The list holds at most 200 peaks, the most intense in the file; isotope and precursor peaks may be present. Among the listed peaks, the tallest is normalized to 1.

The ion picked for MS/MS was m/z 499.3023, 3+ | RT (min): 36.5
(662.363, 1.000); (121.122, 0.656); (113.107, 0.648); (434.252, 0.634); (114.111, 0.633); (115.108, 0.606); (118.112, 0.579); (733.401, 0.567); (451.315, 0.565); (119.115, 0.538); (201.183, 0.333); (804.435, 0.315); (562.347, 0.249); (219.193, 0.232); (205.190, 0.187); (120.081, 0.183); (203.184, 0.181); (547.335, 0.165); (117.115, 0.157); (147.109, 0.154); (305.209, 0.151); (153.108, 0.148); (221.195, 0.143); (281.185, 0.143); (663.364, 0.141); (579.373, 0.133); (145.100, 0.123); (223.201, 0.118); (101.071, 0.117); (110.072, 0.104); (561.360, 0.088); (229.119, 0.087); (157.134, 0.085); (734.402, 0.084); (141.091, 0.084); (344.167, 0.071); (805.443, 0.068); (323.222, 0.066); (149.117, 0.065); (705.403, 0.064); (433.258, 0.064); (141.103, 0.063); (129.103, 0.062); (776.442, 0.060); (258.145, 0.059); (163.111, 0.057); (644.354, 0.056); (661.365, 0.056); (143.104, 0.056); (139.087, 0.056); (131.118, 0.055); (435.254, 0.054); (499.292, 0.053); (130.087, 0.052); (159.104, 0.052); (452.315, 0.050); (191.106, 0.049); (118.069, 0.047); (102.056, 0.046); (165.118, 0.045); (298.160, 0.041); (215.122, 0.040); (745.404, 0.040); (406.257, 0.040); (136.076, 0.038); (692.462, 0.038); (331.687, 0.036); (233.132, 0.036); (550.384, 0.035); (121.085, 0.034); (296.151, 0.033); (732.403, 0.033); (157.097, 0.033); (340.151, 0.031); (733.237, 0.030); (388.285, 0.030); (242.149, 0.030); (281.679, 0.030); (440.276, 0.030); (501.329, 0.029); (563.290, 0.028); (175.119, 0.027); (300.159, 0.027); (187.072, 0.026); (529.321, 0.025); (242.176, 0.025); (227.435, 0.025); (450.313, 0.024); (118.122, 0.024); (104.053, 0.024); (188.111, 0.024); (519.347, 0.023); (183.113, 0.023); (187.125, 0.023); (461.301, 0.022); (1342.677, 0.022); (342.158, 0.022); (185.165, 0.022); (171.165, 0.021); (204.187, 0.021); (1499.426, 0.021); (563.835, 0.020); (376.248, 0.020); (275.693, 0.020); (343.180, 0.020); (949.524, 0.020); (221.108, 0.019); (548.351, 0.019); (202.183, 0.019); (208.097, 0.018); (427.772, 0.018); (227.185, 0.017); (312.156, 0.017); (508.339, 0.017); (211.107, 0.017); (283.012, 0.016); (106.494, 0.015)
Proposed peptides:
  (itraq8)-EIDAALQK(itraq8): very strong
Modified residues: an iTRAQ 8-plex tag on the N-terminus and an iTRAQ 8-plex tag on K8
Error: -1.1 ppm
Neutral mass: 1494.885 Da
Ions assigned: 662.363 b3, 121.122 tag reporter, 113.107 tag reporter, 434.252 b1, 114.111 tag reporter, 115.108 tag reporter, 118.112 tag reporter, 733.401 b4, 451.315 y1, 119.115 tag reporter, 804.435 b5, 562.347 y2-NH3, 547.335 b2, 117.115 tag reporter, 305.209 tag ion, 663.364 b3 iso1, 579.373 y2, 101.071 imm(Q), 561.360 y2-H2O, 734.402 b4 iso1, 805.443 b5 iso1, 705.403 a4, 776.442 a5, 644.354 b3-H2O, 435.254 b1 iso1, 452.315 y1 iso1, 102.056 imm(E), 406.257 a1, 692.462 y3, 242.149 int. LQ, 281.679 y2-NH3^2, 529.321 b2-H2O, 118.122 tag reporter

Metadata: The analysed material came from Capra hircus. The sample: strain: Anhui white goat; material: ovary; itraq mix: prepubertal and pubertal ovaries. Protein cleavage by trypsin. Tandem mass spectra were obtained on Q Exactive HF.